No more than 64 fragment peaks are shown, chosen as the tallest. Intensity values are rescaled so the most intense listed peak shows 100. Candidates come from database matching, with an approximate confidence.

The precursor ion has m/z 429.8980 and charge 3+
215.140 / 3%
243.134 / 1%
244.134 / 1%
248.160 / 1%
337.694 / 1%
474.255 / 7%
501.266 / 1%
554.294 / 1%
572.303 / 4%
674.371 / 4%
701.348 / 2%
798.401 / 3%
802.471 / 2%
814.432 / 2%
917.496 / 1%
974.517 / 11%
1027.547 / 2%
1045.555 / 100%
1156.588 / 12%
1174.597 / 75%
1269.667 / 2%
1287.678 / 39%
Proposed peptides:
* LEAGDKK(lac)PETK (probable)
Chemical formula: C55H94N14O21 | Precursor error: +0.3 ppm | Intensity explained: 95% | Bonds covered: 8 of 10 | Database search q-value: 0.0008 | Protein's organism: Mus musculus | Order not fixed by the main ion series: P8-E9, T10-K11
Explained peaks:
215.140 / 3% [a2+]
243.134 / 1% [b2+]
244.134 / 1% [n/a]
248.160 / 1% [y2+]
337.694 / 1% [y5++]
474.255 / 7% [y4+]
501.266 / 1% [GDKK(lac) internal]
554.294 / 1% [n/a]
572.303 / 4% [n/a]
674.371 / 4% [y5+]
701.348 / 2% [n/a]
798.401 / 3% [n/a]
802.471 / 2% [y6+]
814.432 / 2% [b7+]
917.496 / 1% [y7+]
974.517 / 11% [y8+]
1027.547 / 2% [y9-H2O+]
1045.555 / 100% [y9+]
1156.588 / 12% [y10-H2O+]
1174.597 / 75% [y10+]
1269.667 / 2% [n/a]
1287.678 / 39% [precursor+]

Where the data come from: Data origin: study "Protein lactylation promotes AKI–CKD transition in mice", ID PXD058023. Origin (species): Mus musculus. Sample details: material: kidney. The digestion used trypsin. Recorded on timsTOF Pro. The peak lists were processed by MaxQuant, which moves fragments of known charge to their 1+ m/z.